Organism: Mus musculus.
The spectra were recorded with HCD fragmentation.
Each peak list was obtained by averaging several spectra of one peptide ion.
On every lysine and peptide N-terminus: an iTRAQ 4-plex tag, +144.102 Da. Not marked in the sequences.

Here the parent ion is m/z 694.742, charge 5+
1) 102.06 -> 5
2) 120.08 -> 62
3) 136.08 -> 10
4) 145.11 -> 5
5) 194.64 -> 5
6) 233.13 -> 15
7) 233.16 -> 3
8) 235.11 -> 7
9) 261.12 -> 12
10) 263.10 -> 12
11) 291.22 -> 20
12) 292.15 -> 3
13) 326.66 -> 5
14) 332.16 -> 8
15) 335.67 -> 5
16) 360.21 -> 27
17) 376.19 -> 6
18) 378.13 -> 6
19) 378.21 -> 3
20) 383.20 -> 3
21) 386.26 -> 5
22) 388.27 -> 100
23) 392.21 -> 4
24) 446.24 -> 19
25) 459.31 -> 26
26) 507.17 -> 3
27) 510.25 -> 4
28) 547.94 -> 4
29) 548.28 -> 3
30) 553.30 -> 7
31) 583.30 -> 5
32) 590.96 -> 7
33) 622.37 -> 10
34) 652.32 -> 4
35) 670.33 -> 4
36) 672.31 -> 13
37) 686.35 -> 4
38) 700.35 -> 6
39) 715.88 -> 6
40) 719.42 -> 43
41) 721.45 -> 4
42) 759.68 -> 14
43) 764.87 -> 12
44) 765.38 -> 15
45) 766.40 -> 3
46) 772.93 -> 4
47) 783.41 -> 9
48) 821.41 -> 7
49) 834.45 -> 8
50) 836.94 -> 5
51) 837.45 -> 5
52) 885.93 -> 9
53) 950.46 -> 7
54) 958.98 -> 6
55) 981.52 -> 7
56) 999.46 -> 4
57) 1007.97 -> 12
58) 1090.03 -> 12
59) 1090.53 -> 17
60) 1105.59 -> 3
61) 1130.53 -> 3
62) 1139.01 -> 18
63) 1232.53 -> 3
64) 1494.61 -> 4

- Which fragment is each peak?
  102.06: immonium E; 120.08: immonium F; 136.08: immonium Y; 145.11: tag ion; 194.64: y2++; 233.13: PY-CO internal; 235.11: YA internal; 261.12: PY internal; 263.10: DF internal; 291.22: y1+; 292.15: b4++; 326.66: b5-H2O++; 332.16: PYA internal; 335.67: b5++; 360.21: y5++; 376.19: IFD internal; 378.13: DFD internal; 383.20: b6-H2O++; 388.27: y2+; 392.21: b6++; 446.24: b3+; 459.31: y3+; 507.17: EDFD internal; 510.25: b12+++; 547.94: b13+++; 548.28: b13+++ isotope; 553.30: b9-H3PO4++; 583.30: b4+; 590.96: b14+++; 622.37: y4+; 652.32: b5-H2O+; 670.33: b5+; 672.31: b16+++; 700.35: b11++; 715.88: b12-H3PO4++; 719.42: y5+; 759.68: b18+++; 764.87: b12++; 765.38: b12++ isotope; 783.41: b6+; 821.41: b13++; 834.45: y6+; 836.94: b14-H3PO4++; 837.45: b14-H3PO4++ isotope; 885.93: b14++; 950.46: b15++; 958.98: b16-H3PO4++; 981.52: y7+; 999.46: b16-NH3++; 1007.97: b16++; 1090.03: b18-H3PO4++; 1090.53: b18-H3PO4++ isotope; 1105.59: b9-H3PO4+; 1139.01: b18++

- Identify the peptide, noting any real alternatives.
  SVDHSIPRS(+79.97)PVELEEDFDVIFDPYAPK (prob. 99%)

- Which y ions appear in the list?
  y1, y2, y3, y4, y5, y6 and y7.

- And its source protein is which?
  Supervillin (Svil, Q8K4L3), residues 1270 to 1296.